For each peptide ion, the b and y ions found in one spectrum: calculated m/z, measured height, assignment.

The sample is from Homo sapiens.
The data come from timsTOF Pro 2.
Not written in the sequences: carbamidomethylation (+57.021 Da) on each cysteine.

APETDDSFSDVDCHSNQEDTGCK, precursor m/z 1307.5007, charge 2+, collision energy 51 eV
MZ:465.213 | intensity:40 | label:y_4,
MZ:629.241 | intensity:26 | label:b_6,
MZ:951.384 | intensity:100 | label:y_8,
MZ:1065.401 | intensity:24 | label:b_10,
MZ:1279.496 | intensity:15 | label:b_12,
MZ:1335.505 | intensity:27 | label:y_11

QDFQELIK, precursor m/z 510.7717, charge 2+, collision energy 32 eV
MZ:260.197 | intensity:71 | label:y_2,
MZ:373.281 | intensity:28 | label:y_3,
MZ:391.161 | intensity:62 | label:b_3,
MZ:502.324 | intensity:41 | label:y_4,
MZ:630.382 | intensity:100 | label:y_5,
MZ:648.262 | intensity:53 | label:b_5,
MZ:777.451 | intensity:69 | label:y_6,
MZ:892.477 | intensity:74 | label:y_7

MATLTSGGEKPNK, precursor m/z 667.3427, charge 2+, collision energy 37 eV
MZ:358.208 | intensity:58 | label:y_3,
MZ:417.217 | intensity:81 | label:b_4,
MZ:662.318 | intensity:19 | label:b_7,
MZ:672.367 | intensity:59 | label:y_6,
MZ:719.339 | intensity:21 | label:b_8,
MZ:729.389 | intensity:42 | label:y_7,
MZ:816.421 | intensity:100 | label:y_8,
MZ:917.469 | intensity:73 | label:y_9,
MZ:1131.600 | intensity:18 | label:y_11,
MZ:1202.638 | intensity:42 | label:y_12